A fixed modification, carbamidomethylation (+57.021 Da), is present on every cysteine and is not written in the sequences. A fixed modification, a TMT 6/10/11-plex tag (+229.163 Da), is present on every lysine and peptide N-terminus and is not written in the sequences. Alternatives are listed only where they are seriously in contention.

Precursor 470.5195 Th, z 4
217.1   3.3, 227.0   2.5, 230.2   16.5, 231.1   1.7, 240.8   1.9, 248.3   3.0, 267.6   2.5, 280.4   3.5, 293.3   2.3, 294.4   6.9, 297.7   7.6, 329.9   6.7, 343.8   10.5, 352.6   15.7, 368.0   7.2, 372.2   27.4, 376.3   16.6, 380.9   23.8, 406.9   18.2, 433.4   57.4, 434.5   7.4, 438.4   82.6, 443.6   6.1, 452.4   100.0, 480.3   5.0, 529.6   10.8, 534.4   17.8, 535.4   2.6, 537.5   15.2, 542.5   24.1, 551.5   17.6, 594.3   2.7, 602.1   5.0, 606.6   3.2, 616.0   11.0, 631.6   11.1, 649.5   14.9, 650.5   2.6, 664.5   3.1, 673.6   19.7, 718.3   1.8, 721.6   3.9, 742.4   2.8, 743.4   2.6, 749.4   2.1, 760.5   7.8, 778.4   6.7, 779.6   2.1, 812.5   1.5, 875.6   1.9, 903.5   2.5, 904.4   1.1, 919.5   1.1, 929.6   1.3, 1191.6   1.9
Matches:
1) KVGCPTEDTGK: 99%
Elemental formula: C72[13C]12H142N17[15N]3O25S | Calculated mass: 1878.0489 Da | Share of listed intensity explained: 61% | Backbone bonds with an ion: 9 of 10 | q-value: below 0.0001 | Neutral mass: 1878.049 Da | Order taken from the database: P5-T6
Ion assignments: 217.1 (y2^2+), 294.4 (b1^2+), 343.8 (b2^2+), 372.2 (b3^2+), 376.3 (y1), 380.9 (y5-18^2+), 433.4 (y2), 434.5 (y2 13C), 452.4 (b4^2+), 534.4 (y3), 535.4 (y3 13C), 542.5 (b6-18^2+), 551.5 (b6^2+), 616.0 (b7^2+), 649.5 (y4), 650.5 (y4 13C), 664.5 (b8-18^2+), 673.6 (b8^2+), 760.5 (y5-18), 778.4 (y5), 779.6 (y5 13C), 903.5 (b4), 904.4 (b4 13C)

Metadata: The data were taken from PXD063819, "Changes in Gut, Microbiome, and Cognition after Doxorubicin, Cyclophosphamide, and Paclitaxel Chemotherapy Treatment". The specimen is from Mus musculus. Enzyme: trypsin. Recorded on Orbitrap Eclipse. Fragment tolerance: 0.5 m/z.